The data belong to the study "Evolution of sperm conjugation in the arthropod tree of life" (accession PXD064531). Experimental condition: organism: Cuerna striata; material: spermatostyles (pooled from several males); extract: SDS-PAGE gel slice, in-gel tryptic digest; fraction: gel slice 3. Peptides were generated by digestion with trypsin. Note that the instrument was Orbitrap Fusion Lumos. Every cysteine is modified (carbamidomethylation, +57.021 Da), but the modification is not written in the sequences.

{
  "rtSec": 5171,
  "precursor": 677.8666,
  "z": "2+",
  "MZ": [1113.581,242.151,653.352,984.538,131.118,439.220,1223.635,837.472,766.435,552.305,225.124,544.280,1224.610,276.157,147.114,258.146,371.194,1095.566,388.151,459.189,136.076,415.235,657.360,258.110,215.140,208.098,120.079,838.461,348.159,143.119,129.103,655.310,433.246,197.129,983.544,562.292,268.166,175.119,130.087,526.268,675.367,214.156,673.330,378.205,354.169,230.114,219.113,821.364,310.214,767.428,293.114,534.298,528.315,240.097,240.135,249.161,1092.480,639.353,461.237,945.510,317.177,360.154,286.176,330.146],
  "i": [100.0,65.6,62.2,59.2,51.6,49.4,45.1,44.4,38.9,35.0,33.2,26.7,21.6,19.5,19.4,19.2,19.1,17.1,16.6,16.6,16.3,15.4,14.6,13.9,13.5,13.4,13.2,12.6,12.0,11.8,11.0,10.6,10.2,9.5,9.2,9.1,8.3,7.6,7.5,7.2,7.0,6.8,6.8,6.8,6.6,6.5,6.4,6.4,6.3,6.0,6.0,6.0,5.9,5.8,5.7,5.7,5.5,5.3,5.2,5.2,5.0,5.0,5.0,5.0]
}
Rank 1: LQEFALTLYEK
How sure: 99%
Modifications: none; Elemental formula: C64H99N13O19; Theoretical neutral mass: 1353.7180 Da; Matched intensity: 74%; Protein: Dynein regulatory complex subunit 4 (g.20179, A0A1B6GAD7); Order not shown by the fragments: L1-Q2
Assigned peaks: 147.114: y1+, 276.157: y2+, 439.220: y3+, 552.305: y4+, 653.352: y5+, 766.435: y6+, 837.472: y7+, 984.538: y8+, 1113.581: y9+, 242.151: b2+, 371.194: b3+, 129.103: y1-H2O+, 130.087: y1-NH3+, 258.146: y2-H2O+, 534.298: y4-H2O+, 1095.566: y9-H2O+, 1223.635: y10-H2O+, 1224.610: y10-NH3+, 225.124: b2-NH3+, 354.169: b3-NH3+, 214.156: a2+, 197.129: LT-H2O internal, 215.140: LT internal, 219.113: FA internal, 230.114: QE-CO internal, 240.097: QE-H2O internal, 258.110: QE internal, 268.166: ALT-H2O internal, 286.176: ALT internal, 293.114: YE internal, 330.146: EFA-H2O internal, 348.159: EFA internal, 378.205: TLY internal, 433.246: FALT internal, 461.237: EFAL internal, 120.079: Imm-F, 136.076: Imm-Y